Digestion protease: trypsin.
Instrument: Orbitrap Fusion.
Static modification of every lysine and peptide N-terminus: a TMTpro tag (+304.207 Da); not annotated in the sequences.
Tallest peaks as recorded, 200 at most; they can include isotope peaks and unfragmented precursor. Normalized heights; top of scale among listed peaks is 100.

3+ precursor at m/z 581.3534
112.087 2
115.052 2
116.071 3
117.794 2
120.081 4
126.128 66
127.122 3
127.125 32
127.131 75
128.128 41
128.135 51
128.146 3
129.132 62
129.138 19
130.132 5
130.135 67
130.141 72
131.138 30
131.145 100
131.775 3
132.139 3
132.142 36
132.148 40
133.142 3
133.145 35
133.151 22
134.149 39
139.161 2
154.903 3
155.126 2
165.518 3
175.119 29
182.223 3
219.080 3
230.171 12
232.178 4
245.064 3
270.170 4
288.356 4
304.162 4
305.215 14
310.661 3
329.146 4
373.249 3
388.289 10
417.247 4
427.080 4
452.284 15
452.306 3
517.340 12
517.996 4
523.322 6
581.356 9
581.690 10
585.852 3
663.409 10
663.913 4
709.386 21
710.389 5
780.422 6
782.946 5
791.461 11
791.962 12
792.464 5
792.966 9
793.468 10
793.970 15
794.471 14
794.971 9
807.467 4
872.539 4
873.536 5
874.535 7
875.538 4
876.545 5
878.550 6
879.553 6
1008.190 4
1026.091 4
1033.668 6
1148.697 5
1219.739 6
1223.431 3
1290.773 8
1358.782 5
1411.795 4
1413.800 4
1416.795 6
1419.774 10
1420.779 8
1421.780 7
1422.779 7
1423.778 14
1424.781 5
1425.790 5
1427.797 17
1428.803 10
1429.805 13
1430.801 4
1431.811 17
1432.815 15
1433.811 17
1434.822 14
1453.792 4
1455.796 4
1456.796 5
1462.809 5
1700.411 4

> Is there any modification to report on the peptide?
Modifications to report: none.

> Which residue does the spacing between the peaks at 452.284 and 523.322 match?
The step is 71.038; alanine (A) has residue mass 71.037 and matches it.

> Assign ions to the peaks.
112.087 immonium R-NH3 | 120.081 immonium F | 126.128 reporter | 127.122 reporter | 127.125 reporter | 127.131 reporter | 128.128 reporter | 128.135 reporter | 129.132 reporter | 129.138 reporter | 130.132 reporter | 130.135 reporter | 130.141 reporter | 131.138 reporter | 131.145 reporter | 132.139 reporter | 132.142 reporter | 132.148 reporter | 133.142 reporter | 133.145 reporter | 133.151 reporter | 134.149 reporter | 175.119 y1 | 304.162 y2 | 305.215 tag ion | 329.146 internal AADA | 417.247 y3 | 452.284 b1 | 517.340 y6 2+ | 523.322 b2 | 581.356 precursor 3+ | 581.690 precursor 3+ isotope | 663.409 b7 2+ | 663.913 b7 2+ isotope | 709.386 b4 | 710.389 b4 isotope | 780.422 b5 | 1033.668 y6 | 1148.697 y7 | 1219.739 y8 | 1290.773 y9

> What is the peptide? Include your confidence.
{"FAADAIKLER": "high"}

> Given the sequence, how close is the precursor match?
Computed m/z 581.3534, giving 0.0 ppm error.